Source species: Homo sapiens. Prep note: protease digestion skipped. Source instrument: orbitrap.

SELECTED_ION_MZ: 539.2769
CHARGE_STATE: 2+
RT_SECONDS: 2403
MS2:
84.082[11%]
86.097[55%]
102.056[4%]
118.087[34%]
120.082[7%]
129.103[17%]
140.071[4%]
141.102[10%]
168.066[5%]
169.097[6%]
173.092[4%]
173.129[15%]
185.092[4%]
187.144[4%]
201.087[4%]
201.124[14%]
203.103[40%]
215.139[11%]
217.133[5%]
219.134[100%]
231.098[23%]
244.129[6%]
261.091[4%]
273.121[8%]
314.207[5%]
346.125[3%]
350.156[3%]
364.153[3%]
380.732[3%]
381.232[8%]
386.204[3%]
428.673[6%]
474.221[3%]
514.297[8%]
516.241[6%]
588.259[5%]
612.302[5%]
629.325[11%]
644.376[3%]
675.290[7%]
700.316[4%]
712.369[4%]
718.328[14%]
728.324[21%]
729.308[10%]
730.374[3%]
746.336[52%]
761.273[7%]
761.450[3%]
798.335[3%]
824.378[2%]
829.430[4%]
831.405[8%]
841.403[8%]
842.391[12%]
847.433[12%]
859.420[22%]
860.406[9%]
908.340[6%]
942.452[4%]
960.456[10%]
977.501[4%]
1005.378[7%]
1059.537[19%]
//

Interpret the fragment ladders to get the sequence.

From precursor m/z 539.2769 and charge 2+, the neutral mass comes to 1076.539 Da.

The b ions, taken from the N-terminus, build up from a proton (1.007):
b2 231.098: +230.091 = a gap consistent with E + T, or M + V
b3 346.125: +115.027 = D
b4 474.221: +128.096 = K
b5 588.259: +114.038 = N
b6 675.290: +87.031 = S
b7 746.336: +71.046 = A
b8 859.420: +113.084 = L/I
b9 960.456: +101.036 = T
Going from the last b ion to the whole peptide (MH+ minus water): 99.08 = V

Together the steps give [230.091]DKNSALTV, with each open stretch written as its mass. Leu and Ile weigh the same, so both are written L.

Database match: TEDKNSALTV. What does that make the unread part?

230.091 = TE (calculated 230.090)
Total: 1076.535 Da calculated, 1076.539 Da from the precursor.

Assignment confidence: 99%
Peak labels:
84.082,immonium K-NH3
86.097,immonium L/I
102.056,immonium E
118.087,y1
187.144,internal LT-CO
201.124,y2-H2O
203.103,a2
215.139,internal LT
219.134,y2
231.098,b2
244.129,internal DK
273.121,internal NSA
314.207,y3-H2O
346.125,b3
386.204,internal NSAL
474.221,b4
588.259,b5
675.290,b6
728.324,b7-H2O
729.308,b7-NH3
746.336,b7
841.403,b8-H2O
842.391,b8-NH3
859.420,b8
942.452,b9-H2O
960.456,b9